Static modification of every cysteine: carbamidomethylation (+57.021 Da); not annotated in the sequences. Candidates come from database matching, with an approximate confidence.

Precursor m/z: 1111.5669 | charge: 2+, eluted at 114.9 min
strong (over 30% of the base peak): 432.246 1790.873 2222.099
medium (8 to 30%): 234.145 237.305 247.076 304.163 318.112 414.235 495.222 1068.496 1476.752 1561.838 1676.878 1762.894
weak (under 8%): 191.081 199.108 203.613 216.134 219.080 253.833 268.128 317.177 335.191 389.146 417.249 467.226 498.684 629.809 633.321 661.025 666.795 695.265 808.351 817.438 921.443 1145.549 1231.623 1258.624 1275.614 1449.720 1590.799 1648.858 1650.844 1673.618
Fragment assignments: y4 at 432.246; b16 at 1790.873; a16 at 1762.894; y2 at 234.145; b13 at 1476.752; b3 at 318.112; b15 at 1676.878; b2 at 247.076; y4-H2O at 414.235; a15 at 1648.858; b4 at 389.146; internal-PT at 199.108; b11 at 1258.624; b10 at 1145.549; y2-H2O at 216.134; a2 at 219.080; y8 at 817.438; y6 at 633.321; b11++ at 629.809; y3 at 335.191; y3-H2O at 317.177
Proposed peptide: DMAAFNERPIIFALSNPTSK 99%
Chemical formula: C99H156N26O30S | Monoisotopic mass: 2221.1201 Da | Error: -0.4 ppm | Explained intensity: 53% | Cleavages seen: 12 of 19 | Protein's organism: Rattus norvegicus | Precursor neutral mass: 2221.119 Da | Stretches of unproven order: D1-M2, F5-I10, S19-K20

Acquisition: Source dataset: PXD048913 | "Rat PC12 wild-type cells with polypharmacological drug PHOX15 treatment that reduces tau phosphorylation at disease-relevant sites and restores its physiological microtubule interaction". Species of origin: Rattus norvegicus. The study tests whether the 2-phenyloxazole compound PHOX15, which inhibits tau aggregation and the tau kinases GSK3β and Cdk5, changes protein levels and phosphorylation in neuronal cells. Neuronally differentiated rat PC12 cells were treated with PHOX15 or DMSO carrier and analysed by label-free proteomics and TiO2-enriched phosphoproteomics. Cleavage enzyme: trypsin. The mass spectrometer used for acquisition was Q Exactive.